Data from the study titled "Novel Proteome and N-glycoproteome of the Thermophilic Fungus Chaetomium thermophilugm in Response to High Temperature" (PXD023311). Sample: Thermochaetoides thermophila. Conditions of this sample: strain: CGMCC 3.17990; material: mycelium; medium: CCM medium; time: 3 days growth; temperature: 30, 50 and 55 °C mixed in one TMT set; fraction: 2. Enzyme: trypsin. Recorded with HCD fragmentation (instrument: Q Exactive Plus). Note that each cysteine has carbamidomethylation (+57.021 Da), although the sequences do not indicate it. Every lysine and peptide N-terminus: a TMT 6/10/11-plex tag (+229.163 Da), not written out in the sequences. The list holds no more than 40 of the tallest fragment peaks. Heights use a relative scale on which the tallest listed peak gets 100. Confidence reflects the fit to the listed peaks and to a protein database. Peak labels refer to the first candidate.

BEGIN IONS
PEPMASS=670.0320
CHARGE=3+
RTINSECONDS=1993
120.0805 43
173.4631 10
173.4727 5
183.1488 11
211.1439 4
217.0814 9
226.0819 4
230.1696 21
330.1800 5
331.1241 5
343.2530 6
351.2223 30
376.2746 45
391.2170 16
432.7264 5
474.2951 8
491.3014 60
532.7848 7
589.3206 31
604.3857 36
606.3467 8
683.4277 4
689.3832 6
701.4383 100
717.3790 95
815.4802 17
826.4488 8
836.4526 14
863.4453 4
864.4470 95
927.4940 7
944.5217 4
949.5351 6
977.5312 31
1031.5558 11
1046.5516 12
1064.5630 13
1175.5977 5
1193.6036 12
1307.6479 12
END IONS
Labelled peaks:
m/z 701.44: y4+
m/z 864.45: b5+
m/z 717.38: b4+
m/z 491.30: y2+
m/z 376.27: y1+
m/z 120.08: F immonium
m/z 604.39: y3+
m/z 977.53: b6+
m/z 589.32: b3+
m/z 351.22: y4++
m/z 230.17: whole tag
m/z 815.48: y5+
m/z 836.45: a5+
m/z 1064.56: b7+
m/z 1193.60: b8+
m/z 1307.65: b9+
m/z 1046.55: b7-H2O+
m/z 1031.56: y7+
m/z 183.15: internal-PL-CO
m/z 217.08: internal-SE
m/z 474.30: b2+
m/z 927.49: y6-NH3+
m/z 949.54: a6+
m/z 689.38: a4+
m/z 343.25: b1+
m/z 331.12: internal-SEN
m/z 1175.60: b8-H2O+
m/z 944.52: y6+
m/z 683.43: y4-H2O+
m/z 211.14: internal-PL
Assignment: LMDQFLSENPLDK
Probability correct: 0.99
Mods: only the fixed ones; Calculated monoisotopic mass: 2007.0753 Da; Share of listed intensity explained: 91%; Backbone bonds with an ion: 12 of 12; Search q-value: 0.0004; Source protein: Synaptobrevin homolog YKT6 (CTHT_0026260, G0S6C4); Residues: 96-108; Neutral mass: 2007.074 Da; Order not shown by the fragments: none